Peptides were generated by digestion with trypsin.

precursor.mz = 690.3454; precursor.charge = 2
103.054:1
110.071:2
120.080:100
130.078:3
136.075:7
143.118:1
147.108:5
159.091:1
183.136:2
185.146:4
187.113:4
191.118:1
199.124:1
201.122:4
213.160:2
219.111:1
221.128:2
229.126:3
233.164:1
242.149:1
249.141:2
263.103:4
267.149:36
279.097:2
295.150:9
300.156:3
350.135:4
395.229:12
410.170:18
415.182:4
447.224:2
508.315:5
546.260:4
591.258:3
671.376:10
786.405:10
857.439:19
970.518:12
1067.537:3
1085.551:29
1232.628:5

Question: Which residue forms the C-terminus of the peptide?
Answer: Lysine [K].

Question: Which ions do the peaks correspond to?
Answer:
  395.229 y3
  508.315 y4
  671.376 y5
  786.405 y6
  857.439 y7
  970.518 y8
  1085.551 y9
  1232.628 y10
  295.150 b2
  410.170 b3
  1067.537 y9-H2O
  267.149 a2
  263.103 internal-FD
  279.097 internal-DY
  300.156 internal-DLA
  350.135 internal-ADY
  415.182 internal-DLAD
  447.224 internal-FDLA
  120.080 immonium F
  136.075 immonium Y

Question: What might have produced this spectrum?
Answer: FFDLADYLTFK
Certainty: 0.99
Alternative assignments: none close

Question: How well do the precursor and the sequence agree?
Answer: m/z calculated: 690.3477. Resulting error: -3.4 ppm.